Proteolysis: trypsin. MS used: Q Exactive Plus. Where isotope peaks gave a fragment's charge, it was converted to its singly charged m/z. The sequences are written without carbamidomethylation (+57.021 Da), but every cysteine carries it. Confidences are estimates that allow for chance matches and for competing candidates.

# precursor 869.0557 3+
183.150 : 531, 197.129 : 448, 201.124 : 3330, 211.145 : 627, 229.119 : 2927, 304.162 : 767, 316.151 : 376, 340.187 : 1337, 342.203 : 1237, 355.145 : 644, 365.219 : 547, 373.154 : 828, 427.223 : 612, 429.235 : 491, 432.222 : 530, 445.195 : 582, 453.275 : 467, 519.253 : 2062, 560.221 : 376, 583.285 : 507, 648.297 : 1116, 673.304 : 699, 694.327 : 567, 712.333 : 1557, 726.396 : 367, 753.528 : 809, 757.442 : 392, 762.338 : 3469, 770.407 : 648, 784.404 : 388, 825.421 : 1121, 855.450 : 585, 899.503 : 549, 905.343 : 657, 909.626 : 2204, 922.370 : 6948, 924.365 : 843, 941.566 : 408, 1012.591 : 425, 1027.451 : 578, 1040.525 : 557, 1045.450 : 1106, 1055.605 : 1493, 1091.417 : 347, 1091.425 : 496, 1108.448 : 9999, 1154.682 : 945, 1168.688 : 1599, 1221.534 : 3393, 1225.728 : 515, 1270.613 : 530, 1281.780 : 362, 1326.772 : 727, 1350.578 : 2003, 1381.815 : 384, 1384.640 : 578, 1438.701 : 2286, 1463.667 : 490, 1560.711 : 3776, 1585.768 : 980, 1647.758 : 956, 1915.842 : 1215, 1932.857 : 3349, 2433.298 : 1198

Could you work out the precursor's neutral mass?
It is 2604.145 Da, since (m/z − 1.00728) × 3 gives that value.

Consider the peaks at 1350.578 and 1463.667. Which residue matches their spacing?
They sit 113.089 apart, and that matches leucine or isoleucine (L/I) (residue mass 113.084).

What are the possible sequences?
- DILSDEPGMSPLEIWCNESQER | firm

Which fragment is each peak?
304.162 y2
432.222 y3
519.253 y4
648.297 y5
762.338 y6
922.370 y7
1108.448 y8
1221.534 y9
1350.578 y10
1463.667 y11
1560.711 y12
1647.758 y13
1932.857 y16
229.119 b2
342.203 b3
429.235 b4
673.304 b6
1045.450 b10
1384.640 b13
905.343 y7-NH3
1091.425 y8-NH3
1915.842 y16-NH3
1027.451 b10-H2O
201.124 a2
183.150 int. PL-CO
211.145 int. PL
316.151 int. LSD
340.187 int. PLE
373.154 int. PGMS
445.195 int. LSDE
453.275 int. PLEI

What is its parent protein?
Phosphoribosylformylglycinamidine synthase (purL, A0AAW6NS04), residues 529 to 550 (other genes whose proteins hold it: 1).

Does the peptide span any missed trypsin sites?
It has none.

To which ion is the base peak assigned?
For m/z 1108.448, the assignment is y8: the last 8 residues (WCNESQER), charge 1+.